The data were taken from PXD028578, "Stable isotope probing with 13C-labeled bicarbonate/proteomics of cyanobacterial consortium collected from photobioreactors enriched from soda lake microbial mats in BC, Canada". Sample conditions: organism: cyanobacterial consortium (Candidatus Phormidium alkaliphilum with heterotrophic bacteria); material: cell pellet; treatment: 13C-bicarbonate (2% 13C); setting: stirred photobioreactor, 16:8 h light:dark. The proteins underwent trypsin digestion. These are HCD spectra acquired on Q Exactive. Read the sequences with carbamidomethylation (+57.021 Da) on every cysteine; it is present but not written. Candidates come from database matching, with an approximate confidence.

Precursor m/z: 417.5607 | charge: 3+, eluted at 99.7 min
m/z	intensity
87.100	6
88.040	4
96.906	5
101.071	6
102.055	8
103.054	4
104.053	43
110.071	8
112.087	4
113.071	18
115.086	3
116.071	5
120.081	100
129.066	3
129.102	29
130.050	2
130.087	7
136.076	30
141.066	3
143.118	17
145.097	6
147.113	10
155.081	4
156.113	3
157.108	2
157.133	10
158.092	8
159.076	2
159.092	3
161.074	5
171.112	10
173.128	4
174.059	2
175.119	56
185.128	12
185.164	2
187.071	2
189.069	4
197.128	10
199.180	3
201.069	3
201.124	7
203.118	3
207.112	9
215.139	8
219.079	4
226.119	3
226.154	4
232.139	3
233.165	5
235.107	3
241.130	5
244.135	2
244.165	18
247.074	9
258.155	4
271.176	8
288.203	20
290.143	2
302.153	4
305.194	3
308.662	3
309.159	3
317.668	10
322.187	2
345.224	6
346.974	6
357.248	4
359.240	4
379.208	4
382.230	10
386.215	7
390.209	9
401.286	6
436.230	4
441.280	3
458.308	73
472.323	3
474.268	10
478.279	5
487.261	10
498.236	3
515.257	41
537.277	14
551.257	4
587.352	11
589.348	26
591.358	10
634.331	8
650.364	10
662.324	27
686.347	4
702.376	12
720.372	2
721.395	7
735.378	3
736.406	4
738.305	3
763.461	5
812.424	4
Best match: TRQEFMGLIR
Confidence: almost certain
Also possible: n/a
Chemical formula: C54H91N17O15S; Mass error: +0.1 ppm; Bond coverage: 8 of 9; Precursor neutral mass: 1249.660 Da; Order not shown by the fragments: T1-R2
Peak identities: {"175.119": "y1", "288.203": "y2", "401.286": "y3", "458.308": "y4", "589.348": "y5", "258.155": "b2", "386.215": "b3", "515.257": "b4", "662.324": "b5", "157.108": "y1-H2O", "158.092": "y1-NH3", "271.176": "y2-NH3", "441.280": "y4-NH3", "241.130": "b2-NH3", "487.261": "a4", "634.331": "a5", "143.118": "int(GL-CO)", "161.074": "int(MG-CO)", "171.112": "int(GL)", "189.069": "int(MG)", "302.153": "int(MGL)", "101.071": "Q immonium", "102.055": "E immonium", "104.053": "M immonium", "112.087": "R-NH3 immonium", "120.081": "F immonium"}